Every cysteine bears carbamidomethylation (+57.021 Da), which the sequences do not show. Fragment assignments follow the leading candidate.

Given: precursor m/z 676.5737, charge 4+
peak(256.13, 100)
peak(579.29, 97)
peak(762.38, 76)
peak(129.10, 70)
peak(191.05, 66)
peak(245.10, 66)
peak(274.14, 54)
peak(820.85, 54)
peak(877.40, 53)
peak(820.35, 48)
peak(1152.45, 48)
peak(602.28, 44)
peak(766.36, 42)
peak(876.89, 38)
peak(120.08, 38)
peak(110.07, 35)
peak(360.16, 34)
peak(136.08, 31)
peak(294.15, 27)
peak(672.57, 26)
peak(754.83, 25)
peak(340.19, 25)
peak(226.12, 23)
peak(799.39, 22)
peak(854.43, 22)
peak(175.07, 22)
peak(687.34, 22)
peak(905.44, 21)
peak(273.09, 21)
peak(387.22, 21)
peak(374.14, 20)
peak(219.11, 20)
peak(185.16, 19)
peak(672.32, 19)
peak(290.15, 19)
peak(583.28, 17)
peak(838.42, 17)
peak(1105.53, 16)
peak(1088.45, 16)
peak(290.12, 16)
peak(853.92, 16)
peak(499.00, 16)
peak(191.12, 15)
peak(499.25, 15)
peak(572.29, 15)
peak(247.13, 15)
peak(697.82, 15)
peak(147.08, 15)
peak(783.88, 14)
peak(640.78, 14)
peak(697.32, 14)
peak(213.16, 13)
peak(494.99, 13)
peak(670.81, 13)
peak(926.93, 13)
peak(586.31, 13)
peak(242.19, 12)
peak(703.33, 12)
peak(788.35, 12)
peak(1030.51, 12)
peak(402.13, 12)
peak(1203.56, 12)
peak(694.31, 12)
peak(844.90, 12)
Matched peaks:
y5	579.29
y5++	290.15
y6	694.31
y10	1203.56
y10++	602.28
y11++	670.81
y15++	905.44
y17++	1030.51
y17+++	687.34
y19+++	762.38
y21+++	838.42
b1	191.05
b2	290.12
b13++	799.39
b2-CH4SO	226.12
precursor-NH3++++	672.32
Imm-H	110.07
Imm-F	120.08
Imm-Y	136.08
precursor-NH3++++ isotope	672.57
Hits: {"(+43.01)-M(+15.99)VEPQHLDQLLHPQFHDPSGYR": "fairly confident, 90%"}
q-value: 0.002
Precursor neutral mass: 2702.266 Da
Stretches of unproven order: P4-Q5, H6-L7, D8-L11, Q14-H16, P18-R22

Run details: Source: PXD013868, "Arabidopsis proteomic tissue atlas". Sample origin: Arabidopsis thaliana. Sample conditions: strain: Columbia-0; genotype: wild type. The digesting enzyme was trypsin. The measurements used Q Exactive HF as the mass spectrometer and HCD for fragmentation.